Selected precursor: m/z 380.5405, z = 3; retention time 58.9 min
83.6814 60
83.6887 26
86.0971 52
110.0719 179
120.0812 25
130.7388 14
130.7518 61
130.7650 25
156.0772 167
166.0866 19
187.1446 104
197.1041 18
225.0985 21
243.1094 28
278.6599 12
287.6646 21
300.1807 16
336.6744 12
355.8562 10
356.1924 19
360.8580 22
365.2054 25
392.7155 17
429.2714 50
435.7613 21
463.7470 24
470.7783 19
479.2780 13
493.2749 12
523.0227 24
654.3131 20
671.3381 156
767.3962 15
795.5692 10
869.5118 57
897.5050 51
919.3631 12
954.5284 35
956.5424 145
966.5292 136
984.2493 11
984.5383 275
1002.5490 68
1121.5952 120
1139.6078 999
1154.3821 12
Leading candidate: GRWRDILSH [near certain, 99%]
Modifications: none
Formula: C50H78N18O13
Calculated monoisotopic mass: 1138.5996 Da
Error: +0.1 ppm
Cleavages seen: 6 of 8
Protein: Chromodomain-helicase-DNA-binding protein 8 (CHD8, Q9HCK8)
Protein positions: 1459-1467
Fragment matches: immonium L/I (86.0971), immonium H (110.0719), y(1) (156.0772), b(2)-NH3 (197.1041), y(2)-H2O (225.0985), y(2) (243.1094), b(4)++ (278.6599), y(3) (356.1924), b(6)++ (392.7155), y(7)++ (463.7470), b(5)-NH3 (654.3131), b(5) (671.3381), b(6)-NH3 (767.3962), a(7) (869.5118), b(7) (897.5050), a(8) (956.5424), b(8)-H2O (966.5292), b(8) (984.5383), prec (1139.6078)

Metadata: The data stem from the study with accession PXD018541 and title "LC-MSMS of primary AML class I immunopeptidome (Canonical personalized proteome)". Derived from Homo sapiens. Sample details: material: xenograft tumor from NSG mouse; clinical group: acute myeloid leukemia; extract: MHC class I peptides. Measurement was carried out with no protease digestion. Spectrometer: Q Exactive HF.